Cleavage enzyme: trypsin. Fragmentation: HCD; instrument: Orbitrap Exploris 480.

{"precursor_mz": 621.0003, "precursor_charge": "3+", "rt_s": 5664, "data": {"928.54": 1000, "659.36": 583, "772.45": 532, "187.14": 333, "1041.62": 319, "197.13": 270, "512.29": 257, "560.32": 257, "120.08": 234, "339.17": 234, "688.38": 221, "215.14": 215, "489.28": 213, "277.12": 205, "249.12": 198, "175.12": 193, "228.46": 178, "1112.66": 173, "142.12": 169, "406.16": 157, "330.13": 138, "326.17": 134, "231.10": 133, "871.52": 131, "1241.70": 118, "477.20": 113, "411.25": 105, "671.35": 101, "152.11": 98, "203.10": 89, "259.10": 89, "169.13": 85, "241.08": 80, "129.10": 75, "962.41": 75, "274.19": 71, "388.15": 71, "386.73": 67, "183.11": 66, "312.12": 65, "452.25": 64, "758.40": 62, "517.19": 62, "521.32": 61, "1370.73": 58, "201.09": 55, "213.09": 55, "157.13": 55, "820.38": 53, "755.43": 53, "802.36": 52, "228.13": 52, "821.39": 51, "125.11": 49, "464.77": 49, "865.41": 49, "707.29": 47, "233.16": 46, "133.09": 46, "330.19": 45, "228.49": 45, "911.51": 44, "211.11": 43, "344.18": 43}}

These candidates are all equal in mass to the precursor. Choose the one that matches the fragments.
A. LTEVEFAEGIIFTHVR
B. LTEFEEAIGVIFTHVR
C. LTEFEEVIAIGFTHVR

It's B: LTEFEEAIGVIFTHVR. b and y ions matched in the spectrum: 10 for A, 19 for B and 11 for C.

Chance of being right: 0.99
Matched peaks: 175.12 [y1], 274.19 [y2], 411.25 [y3], 512.29 [y4], 659.36 [y5], 330.19 [y5²⁺], 772.45 [y6], 386.73 [y6²⁺], 871.52 [y7], 928.54 [y8], 464.77 [y8²⁺], 1041.62 [y9], 521.32 [y9²⁺], 1112.66 [y10], 1241.70 [y11], 1370.73 [y12], 215.14 [b2], 344.18 [b3], 820.38 [b7], 755.43 [y6-NH3], 911.51 [y8-NH3], 197.13 [b2-H2O], 326.17 [b3-H2O], 802.36 [b7-H2O], 187.14 [a2], 201.09 [int EA], 203.10 [int TE-CO], 213.09 [int TE-H2O], 231.10 [int TE], 249.12 [int FT], 277.12 [int EF], 312.12 [int EEA-H2O], 330.13 [int EEA], 388.15 [int EFE-H2O], 406.16 [int EFE], 477.20 [int FEEA], 120.08 [imm. F]